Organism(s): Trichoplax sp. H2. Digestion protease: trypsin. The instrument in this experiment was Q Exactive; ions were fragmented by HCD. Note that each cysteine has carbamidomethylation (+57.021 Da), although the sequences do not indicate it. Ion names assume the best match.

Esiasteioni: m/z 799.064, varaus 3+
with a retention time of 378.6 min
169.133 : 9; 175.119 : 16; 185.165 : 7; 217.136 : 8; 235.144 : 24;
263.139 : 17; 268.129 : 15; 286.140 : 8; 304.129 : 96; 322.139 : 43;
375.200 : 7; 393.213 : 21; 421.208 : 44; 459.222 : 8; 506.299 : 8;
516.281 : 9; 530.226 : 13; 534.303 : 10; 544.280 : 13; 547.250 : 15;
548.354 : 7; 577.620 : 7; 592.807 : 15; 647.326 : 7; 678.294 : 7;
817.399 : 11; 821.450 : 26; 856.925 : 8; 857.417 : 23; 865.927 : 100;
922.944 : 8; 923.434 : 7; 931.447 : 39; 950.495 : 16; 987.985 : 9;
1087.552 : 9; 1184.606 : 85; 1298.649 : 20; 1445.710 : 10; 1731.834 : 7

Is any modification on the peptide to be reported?
Nope.

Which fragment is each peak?
y1: 175.119
y4: 548.354
y7: 821.450
y8: 950.495
y9: 1087.552
y9 2+: 544.280
y10: 1184.606
y10 2+: 592.807
y11: 1298.649
y14 2+: 817.399
y15 2+: 865.927
y16 2+: 931.447
y17 2+: 987.985
b3: 322.139
b4: 421.208
y15-H2O 2+: 856.925
y15-NH3 2+: 857.417
b3-H2O: 304.129
b5-H2O: 516.281
b6-H2O: 647.326
a4: 393.213
internal-YV-CO: 235.144
internal-YV: 263.139
internal-PST-H2O: 268.129
internal-PST: 286.140
internal-PSTFN: 547.250

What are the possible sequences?
GTYVIMPSTFNPHESGEFLLR [99%]

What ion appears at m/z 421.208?
The ion b4 accounts for m/z 421.208: the first 4 residues (GTYV), charge 1+.

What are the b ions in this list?
b3 and b4.

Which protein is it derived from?
Calpain-3 (TRIADDRAFT_63582, B3RJS5, Trichoplax adhaerens), residues 455 to 475.